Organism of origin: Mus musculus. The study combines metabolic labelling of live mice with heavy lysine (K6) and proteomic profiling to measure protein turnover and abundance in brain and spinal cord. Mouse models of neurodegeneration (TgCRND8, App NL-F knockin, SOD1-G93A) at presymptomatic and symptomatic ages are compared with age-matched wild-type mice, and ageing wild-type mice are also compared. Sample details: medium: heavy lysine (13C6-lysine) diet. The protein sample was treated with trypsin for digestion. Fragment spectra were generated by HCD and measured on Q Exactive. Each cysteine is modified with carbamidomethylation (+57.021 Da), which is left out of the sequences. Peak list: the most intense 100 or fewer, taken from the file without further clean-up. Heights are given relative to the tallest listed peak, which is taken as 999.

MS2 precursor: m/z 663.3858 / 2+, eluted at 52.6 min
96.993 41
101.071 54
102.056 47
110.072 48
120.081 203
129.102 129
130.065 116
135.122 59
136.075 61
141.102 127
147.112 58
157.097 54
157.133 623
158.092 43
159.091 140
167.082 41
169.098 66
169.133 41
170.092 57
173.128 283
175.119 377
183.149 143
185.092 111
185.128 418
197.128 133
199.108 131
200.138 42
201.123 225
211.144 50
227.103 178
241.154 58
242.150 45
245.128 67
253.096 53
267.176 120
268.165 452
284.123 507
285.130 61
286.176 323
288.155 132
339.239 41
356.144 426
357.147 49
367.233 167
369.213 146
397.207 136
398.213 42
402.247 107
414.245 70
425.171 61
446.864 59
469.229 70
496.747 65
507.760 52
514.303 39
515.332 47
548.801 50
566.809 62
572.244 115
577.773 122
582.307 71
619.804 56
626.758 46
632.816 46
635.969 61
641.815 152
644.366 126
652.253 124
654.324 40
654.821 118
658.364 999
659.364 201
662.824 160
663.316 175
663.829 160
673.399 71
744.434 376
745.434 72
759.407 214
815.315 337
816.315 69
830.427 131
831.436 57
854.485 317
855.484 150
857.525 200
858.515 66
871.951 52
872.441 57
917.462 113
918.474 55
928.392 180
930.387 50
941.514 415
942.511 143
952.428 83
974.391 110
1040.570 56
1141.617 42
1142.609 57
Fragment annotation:
y2	267.176
y3	414.245
y5	658.364
y7	854.485
y8	941.514
y9	1040.570
y10	1141.617
b2	185.128
b3	286.176
y1-H2O	135.122
b3-H2O	268.165
b4-H2O	367.233
a2	157.133
int TVS	288.155
imm(F)	120.081
y5 13C	659.364
y7 13C	855.484
y8 13C	942.511
Suggested sequence: AITVSPVPFFNK[Label:13C(6)] - very high
PTMs: a heavy SILAC label on K12; Precursor error: +6.3 ppm; Share of listed intensity explained: 35%; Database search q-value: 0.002; From protein: Auxilin (Dnajc6, Q80TZ3); Residues: 260-271; Taxon: Mus musculus; Neutral mass: 1324.757 Da; Order taken from the database: A1-I2, P6-V7, P8-F9, N11-K12